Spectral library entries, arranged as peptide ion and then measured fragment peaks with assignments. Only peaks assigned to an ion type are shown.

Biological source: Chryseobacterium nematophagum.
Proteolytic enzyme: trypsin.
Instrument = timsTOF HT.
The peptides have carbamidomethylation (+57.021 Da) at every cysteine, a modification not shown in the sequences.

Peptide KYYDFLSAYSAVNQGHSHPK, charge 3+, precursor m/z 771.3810
292.163=3 (b2)
468.256=3 (y4)
570.258=4 (b4)
717.331=3 (b5)
741.854=4 (y14^2+)
773.365=3 (y7-NH3)
790.393=5 (y7)
830.403=5 (b6)
899.429=3 (b7-H2O)
904.443=16 (y8)
917.430=3 (b7)
970.467=3 (b8-H2O)
988.478=8 (b8)
1001.967=3 (y18-H2O^2+)
1003.509=8 (y9)
1074.550=3 (y10)
1143.562=4 (y11-H2O)
1161.578=6 (y11)
1220.553=3 (b10-H2O)
1309.614=4 (b11)
1482.717=7 (y14)
1595.801=6 (y15)
1857.903=4 (y17)
1931.901=3 (b17)
2020.956=13 (y18)
2040.959=4 (a18)
2051.957=2 (b18-NH3)
2068.960=8 (b18)
2166.010=3 (b19)
2184.016=12 (y19)
2312.119=100 (precursor)
P(correct): 99%

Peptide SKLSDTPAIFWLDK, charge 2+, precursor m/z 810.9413
262.141=2 (y2)
311.208=1 (b3-H2O)
329.218=2 (b3)
375.222=1 (y3)
531.274=4 (b5)
561.300=4 (y4)
614.322=2 (b6-H2O)
632.331=6 (b6)
708.371=6 (y5)
802.406=1 (precursor-NH3^2+)
821.460=1 (y6)
892.499=1 (y7)
913.503=3 (b9)
989.545=5 (y8)
1060.572=2 (b10)
1090.594=5 (y9)
1205.623=2 (y10)
1292.652=5 (y11)
1359.733=1 (b12)
1405.741=3 (y12)
1620.869=100 (precursor)
P(correct): 99%